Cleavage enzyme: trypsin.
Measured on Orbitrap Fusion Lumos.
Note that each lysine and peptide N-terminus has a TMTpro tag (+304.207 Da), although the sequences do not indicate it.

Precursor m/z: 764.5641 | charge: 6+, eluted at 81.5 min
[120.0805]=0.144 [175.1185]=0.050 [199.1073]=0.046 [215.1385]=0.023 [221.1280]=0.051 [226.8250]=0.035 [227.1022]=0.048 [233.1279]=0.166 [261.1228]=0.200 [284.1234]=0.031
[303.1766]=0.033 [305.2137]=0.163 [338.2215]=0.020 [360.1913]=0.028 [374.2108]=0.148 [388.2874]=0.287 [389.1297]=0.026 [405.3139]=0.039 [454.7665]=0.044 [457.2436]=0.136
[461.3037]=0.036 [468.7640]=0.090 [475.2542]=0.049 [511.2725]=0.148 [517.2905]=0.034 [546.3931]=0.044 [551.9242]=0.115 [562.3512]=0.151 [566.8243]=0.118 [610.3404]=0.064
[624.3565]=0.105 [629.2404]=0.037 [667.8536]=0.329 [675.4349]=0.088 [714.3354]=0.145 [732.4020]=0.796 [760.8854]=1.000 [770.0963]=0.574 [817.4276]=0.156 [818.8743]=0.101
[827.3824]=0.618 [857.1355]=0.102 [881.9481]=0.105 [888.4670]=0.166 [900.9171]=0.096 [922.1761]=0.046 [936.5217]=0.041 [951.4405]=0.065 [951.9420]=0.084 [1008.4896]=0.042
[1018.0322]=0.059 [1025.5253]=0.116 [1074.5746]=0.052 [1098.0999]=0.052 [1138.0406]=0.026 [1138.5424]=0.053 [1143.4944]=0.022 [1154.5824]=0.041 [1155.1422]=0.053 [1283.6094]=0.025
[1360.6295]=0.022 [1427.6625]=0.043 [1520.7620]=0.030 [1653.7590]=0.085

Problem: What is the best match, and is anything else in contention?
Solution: DRFNVPVSDADIEKLPYITFPEGSEEHTYLHAQR
Est. probability: 99%

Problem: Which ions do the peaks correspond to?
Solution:
120.0805	imm(F)
175.1185	y1
199.1073	internal PE-CO
215.1385	internal IT
227.1022	internal PE
233.1279	internal PY-CO
261.1228	internal PY
284.1234	internal PEG
303.1766	y2
305.2137	tag ion
374.2108	y3
389.1297	internal SDAD
468.7640	b5 2+
475.2542	internal PYIT
511.2725	y4
517.2905	b6 2+
546.3931	internal KL
551.9242	y14 3+
562.3512	internal EK
566.8243	b7 2+
610.3404	b8 2+
624.3565	y5
629.2404	internal PEGSEE
667.8536	b9 2+
675.4349	internal IEK
714.3354	y12 2+
732.4020	b14 3+
760.8854	b11 2+
770.0963	b15 3+
817.4276	b12 2+
818.8743	y14-NH3 2+
827.3824	y14 2+
881.9481	b13 2+
888.4670	y7
900.9171	y15 2+
936.5217	b5
951.4405	y16 2+
951.9420	y16 2+ M+1
1008.4896	y8-NH3
1025.5253	y8
1098.0999	b14 2+
1138.0406	y19 2+
1138.5424	y19 2+ M+1
1283.6094	y10
1427.6625	y12
1520.7620	b11
1653.7590	y14

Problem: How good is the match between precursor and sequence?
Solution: A theoretical m/z of 764.5644 puts the error at -0.3 ppm.